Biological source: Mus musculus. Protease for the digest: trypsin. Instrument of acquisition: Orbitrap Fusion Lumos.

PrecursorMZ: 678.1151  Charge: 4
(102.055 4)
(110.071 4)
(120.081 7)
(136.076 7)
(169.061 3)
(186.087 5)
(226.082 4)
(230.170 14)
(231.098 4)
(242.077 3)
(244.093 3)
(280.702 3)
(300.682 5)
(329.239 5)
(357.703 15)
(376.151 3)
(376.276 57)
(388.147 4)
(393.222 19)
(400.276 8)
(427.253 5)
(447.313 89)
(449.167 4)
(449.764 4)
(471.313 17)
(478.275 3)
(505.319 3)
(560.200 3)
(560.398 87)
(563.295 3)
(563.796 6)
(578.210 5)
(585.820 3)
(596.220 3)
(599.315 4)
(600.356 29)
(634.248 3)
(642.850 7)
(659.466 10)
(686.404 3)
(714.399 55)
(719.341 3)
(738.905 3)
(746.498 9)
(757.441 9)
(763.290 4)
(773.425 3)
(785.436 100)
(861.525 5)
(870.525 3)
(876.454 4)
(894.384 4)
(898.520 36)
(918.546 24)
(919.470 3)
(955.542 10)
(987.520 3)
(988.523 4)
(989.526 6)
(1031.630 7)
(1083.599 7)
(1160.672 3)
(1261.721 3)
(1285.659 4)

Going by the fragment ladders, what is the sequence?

A precursor at m/z 678.1151 with charge 4+ means a neutral mass of 2708.431 Da.

Reading the y ions from the C-terminus, with water plus a proton (19.018) as the start:
y1 376.276: +357.258 = K(+229.16)
y2 447.313: +71.037 = A
y3 560.398: +113.085 = L/I
y4 659.466: +99.068 = V
y5 746.498: +87.032 = S
y6 861.525: +115.027 = D
y7 918.546: +57.021 = G
y8 1031.630: +113.084 = L/I
y9 1160.672: +129.042 = E
y10 1261.721: +101.049 = T
How far from the last y ion to MH+? 1447.72 = a gap of unknown composition

b series read N-terminus first; origin at a proton (1.007):
b1 329.239: +328.232 = V with the terminal +229.16
b2 400.276: +71.037 = A
b3 471.313: +71.037 = A
b4 600.356: +129.043 = E
b5 714.399: +114.043 = N
b6 785.436: +71.037 = A
b7 898.520: +113.084 = L/I
b8 955.542: +57.022 = G
b9 1083.599: +128.057 = Q
b11 1285.659: +202.060 = perhaps A + M, or D + S (order unknown)

Given the precursor mass, the b ion at 1285.659 and the y ion at 1261.721 break bonds that are 163.07 apart: Y

Combined: [+229.1629]-VAAENALGQ(202.060 Da)YTELGDSVLAK[+229.1629]. These steps give only the mass of each gap. Any L could be I.

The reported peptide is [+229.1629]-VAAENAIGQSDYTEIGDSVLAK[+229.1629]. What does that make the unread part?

202.060: SD, 202.059 by calculation
Calculated mass 2708.427 Da; observed 2708.431 Da.

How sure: 0.99
Assignments:
102.055: Imm-E
136.076: Imm-Y
186.087: internal NA
226.082: internal EN-H2O
230.170: tag ion
231.098: internal TE
244.093: internal EN
280.702: y3++
329.239: b1
376.276: y1
388.147: internal GQSD
400.276: b2
447.313: y2
471.313: b3
560.398: y3
600.356: b4
659.466: y4
686.404: a5
714.399: b5
746.498: y5
757.441: a6
785.436: b6
861.525: y6
870.525: a7
898.520: b7
918.546: y7
955.542: b8
989.526: y17-H2O++
1031.630: y8
1083.599: b9
1160.672: y9
1261.721: y10
1285.659: b11